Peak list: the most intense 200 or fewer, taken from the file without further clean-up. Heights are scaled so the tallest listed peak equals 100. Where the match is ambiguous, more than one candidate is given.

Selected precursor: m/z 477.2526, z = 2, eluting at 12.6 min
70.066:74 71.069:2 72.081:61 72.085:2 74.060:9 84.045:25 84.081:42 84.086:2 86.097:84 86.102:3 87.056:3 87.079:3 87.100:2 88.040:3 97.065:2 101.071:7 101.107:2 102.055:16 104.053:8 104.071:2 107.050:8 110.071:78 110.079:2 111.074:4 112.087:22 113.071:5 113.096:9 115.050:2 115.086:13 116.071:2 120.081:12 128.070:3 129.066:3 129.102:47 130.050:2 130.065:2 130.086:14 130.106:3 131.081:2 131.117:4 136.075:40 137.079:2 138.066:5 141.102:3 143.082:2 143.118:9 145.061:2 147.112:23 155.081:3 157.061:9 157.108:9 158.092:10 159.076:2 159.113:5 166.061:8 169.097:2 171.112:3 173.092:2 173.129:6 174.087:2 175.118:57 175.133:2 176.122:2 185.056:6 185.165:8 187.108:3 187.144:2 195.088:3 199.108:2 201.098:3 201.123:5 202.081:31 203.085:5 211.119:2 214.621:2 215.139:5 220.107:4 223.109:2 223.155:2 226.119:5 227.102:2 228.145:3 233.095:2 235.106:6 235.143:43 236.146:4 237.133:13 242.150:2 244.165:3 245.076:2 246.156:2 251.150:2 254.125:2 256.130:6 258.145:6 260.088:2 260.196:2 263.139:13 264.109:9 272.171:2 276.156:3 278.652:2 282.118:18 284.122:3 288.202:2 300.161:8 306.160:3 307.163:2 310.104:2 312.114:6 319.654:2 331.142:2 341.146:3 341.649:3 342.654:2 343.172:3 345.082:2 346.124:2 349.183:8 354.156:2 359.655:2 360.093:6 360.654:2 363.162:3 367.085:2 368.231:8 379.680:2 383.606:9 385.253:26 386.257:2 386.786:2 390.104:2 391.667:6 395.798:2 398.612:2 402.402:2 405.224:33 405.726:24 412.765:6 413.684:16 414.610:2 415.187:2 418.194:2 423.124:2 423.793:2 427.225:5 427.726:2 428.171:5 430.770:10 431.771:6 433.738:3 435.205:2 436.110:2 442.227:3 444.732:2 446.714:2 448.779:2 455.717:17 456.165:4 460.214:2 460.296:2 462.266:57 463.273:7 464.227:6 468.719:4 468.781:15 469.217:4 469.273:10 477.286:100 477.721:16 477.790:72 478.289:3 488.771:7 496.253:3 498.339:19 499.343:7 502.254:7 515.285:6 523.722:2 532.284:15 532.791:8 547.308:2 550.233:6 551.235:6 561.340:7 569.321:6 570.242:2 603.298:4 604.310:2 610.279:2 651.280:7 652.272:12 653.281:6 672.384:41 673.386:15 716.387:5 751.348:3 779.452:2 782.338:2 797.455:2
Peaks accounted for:
70.066	Imm-P
71.069	Imm-P isotope
86.097	Imm-L/I
110.071	Imm-H
111.074	Imm-H isotope
112.087	Imm-R-NH3
145.061	b(2)
157.108	y(1)-H2O
158.092	y(1)-NH3
175.118	y(1)
176.122	y(1) isotope
254.125	a(3)
264.109	b(3)-H2O
282.118	b(3)
288.202	y(2)
368.231	y(3)-NH3
385.253	y(3)
386.257	y(3) isotope
405.224	y(6)²⁺
405.726	y(6)²⁺ isotope
428.171	a(4)
433.738	y(7)²⁺
456.165	b(4)
498.339	y(4)
499.343	y(4) isotope
551.235	b(5)-H2O
672.384	y(5)
673.386	y(5) isotope
Peptide: SGHC[+71.0371]IPLR (99%)
Monoisotopic mass: 952.4913 Da | Precursor mass error: -0.7 ppm | Explained intensity: 31% | Cleavages seen: 7 of 7 | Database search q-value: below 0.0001 | From protein: Prolow-density lipoprotein receptor-related protein 1 (LRP1, Q07954) | Protein's organism: Homo sapiens | Measured neutral mass: 952.491 Da | Residues whose order the peaks leave open: none

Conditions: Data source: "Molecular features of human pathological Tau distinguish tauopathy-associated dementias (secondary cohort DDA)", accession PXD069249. Source species: Homo sapiens. The sample: material: brain tissue, Brodmann area 39; extract: sarkosyl-insoluble fraction; clinical group: Pick's disease. Peptides were generated by digestion with trypsin. Spectra were recorded on Q Exactive HF using HCD fragmentation.